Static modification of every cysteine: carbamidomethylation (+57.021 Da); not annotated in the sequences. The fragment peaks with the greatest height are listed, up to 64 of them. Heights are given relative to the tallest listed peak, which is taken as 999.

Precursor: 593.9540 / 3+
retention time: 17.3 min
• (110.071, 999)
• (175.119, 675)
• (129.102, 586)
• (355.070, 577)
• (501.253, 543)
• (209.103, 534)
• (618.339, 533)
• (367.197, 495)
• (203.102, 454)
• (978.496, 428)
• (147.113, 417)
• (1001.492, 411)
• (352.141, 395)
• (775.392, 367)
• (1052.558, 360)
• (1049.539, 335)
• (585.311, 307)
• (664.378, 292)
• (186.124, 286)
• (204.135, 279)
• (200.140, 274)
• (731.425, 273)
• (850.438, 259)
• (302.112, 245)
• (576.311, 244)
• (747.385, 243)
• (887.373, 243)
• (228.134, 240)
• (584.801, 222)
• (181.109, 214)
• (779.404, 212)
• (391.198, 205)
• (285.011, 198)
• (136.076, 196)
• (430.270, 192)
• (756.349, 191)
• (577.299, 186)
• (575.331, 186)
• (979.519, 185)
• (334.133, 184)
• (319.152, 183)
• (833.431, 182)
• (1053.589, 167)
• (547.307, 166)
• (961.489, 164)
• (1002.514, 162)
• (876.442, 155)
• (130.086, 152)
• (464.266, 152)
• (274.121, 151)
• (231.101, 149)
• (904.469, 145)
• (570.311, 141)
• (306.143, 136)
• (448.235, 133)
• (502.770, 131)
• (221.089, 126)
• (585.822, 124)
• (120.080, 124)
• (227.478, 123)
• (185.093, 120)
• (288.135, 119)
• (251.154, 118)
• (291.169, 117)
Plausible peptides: {"TESEGHSPSHLAVLCR": 0.99}
PTMs: only the fixed ones
Elemental formula: C73H118N24O26S
Calculated monoisotopic mass: 1778.8370 Da
Backbone bonds with an ion: 8 of 15
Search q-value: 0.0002
From protein: Peroxisomal carnitine O-octanoyltransferase (CROT, O19094)
Order not fixed by the main ion series: T1-E2, S3-H6, P8-H10, L14-C15
Marked peaks:
• (110.071, 999) <immonium H>
• (175.119, 675) <y1>
• (129.102, 586) <?>
• (355.070, 577) <?>
• (501.253, 543) <?>
• (209.103, 534) <?>
• (618.339, 533) <y5>
• (367.197, 495) <?>
• (203.102, 454) <a2>
• (978.496, 428) <?>
• (147.113, 417) <?>
• (1001.492, 411) <?>
• (352.141, 395) <?>
• (775.392, 367) <y14^2+>
• (1052.558, 360) <y9>
• (1049.539, 335) <?>
• (585.311, 307) <?>
• (664.378, 292) <?>
• (186.124, 286) <?>
• (204.135, 279) <?>
• (200.140, 274) <?>
• (731.425, 273) <y6>
• (850.438, 259) <?>
• (302.112, 245) <?>
• (576.311, 244) <?>
• (747.385, 243) <?>
• (887.373, 243) <?>
• (228.134, 240) <?>
• (584.801, 222) <?>
• (181.109, 214) <?>
• (779.404, 212) <?>
• (391.198, 205) <?>
• (285.011, 198) <?>
• (136.076, 196) <?>
• (430.270, 192) <?>
• (756.349, 191) <?>
• (577.299, 186) <?>
• (575.331, 186) <?>
• (979.519, 185) <?>
• (334.133, 184) <?>
• (319.152, 183) <?>
• (833.431, 182) <?>
• (1053.589, 167) <?>
• (547.307, 166) <y4>
• (961.489, 164) <?>
• (1002.514, 162) <?>
• (876.442, 155) <?>
• (130.086, 152) <?>
• (464.266, 152) <?>
• (274.121, 151) <?>
• (231.101, 149) <b2>
• (904.469, 145) <?>
• (570.311, 141) <y10^2+>
• (306.143, 136) <?>
• (448.235, 133) <y3>
• (502.770, 131) <?>
• (221.089, 126) <?>
• (585.822, 124) <?>
• (120.080, 124) <?>
• (227.478, 123) <?>
• (185.093, 120) <?>
• (288.135, 119) <?>
• (251.154, 118) <?>
• (291.169, 117) <?>

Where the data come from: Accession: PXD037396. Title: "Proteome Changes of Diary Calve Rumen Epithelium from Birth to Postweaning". The biological source of the sample is Bos taurus. Conditions of this sample: strain: Holstein; material: rumen epithelium. Protein cleavage by trypsin. Acquisition: HCD on Q Exactive HF.